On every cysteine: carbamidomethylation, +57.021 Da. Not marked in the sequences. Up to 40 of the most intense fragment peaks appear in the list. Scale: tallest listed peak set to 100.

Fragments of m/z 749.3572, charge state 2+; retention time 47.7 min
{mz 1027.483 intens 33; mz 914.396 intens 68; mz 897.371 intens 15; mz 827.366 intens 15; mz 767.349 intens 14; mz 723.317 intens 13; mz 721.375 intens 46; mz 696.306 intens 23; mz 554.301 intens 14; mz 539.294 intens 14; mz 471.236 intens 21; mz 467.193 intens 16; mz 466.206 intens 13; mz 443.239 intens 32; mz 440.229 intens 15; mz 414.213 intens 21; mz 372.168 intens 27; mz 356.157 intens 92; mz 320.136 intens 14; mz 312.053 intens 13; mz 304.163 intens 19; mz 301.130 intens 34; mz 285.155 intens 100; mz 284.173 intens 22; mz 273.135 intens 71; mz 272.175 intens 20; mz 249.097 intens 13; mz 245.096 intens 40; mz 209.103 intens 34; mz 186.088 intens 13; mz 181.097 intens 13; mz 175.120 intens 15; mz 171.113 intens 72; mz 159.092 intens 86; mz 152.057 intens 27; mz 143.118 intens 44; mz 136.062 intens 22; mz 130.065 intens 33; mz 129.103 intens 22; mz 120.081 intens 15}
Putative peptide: VANWLSSQQQHAE [99%]
PTMs: none | Error: -0.6 ppm | Bonds covered: 6 of 12 | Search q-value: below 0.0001 | Source protein: Ribosomal RNA small subunit methyltransferase A (rsmA, B4F2I2) | Residues: 260-272 | Measured neutral mass: 1496.700 Da | Order not fixed by the main ion series: V1-A2, S7-Q10, H11-E13
What each peak is: 143.118 is a2+, 159.092 is imm. W, 171.113 is b2+, 186.088 is int AN, 209.103 is int HA, 273.135 is int NW-CO, 285.155 is b3+, 301.130 is int NW, 356.157 is y3+, 372.168 is int ANW, 414.213 is int NWL, 443.239 is a4+, 466.206 is y4-H2O+, 467.193 is y4-NH3+, 471.236 is b4+, 827.366 is y7+, 897.371 is y8-NH3+, 914.396 is y8+, 1027.483 is y9+

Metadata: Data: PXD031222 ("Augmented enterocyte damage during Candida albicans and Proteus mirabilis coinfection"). The study covers Candida albicans and Proteus mirabilis HI4320. The study asks why coinfection of enterocytes with Candida albicans and Proteus mirabilis causes more host cell damage than either microbe alone. For proteomics, P. mirabilis was grown in plain cell culture medium (KBM) or in Candida-conditioned KBM (CCM) for 5 h. Bacterial pellets (proteome) and supernatants (secretome) were analysed to compare hemolysin HpmA abundance. Peptides were generated by digestion with trypsin. The mass spectrometer used for acquisition was Q Exactive HF.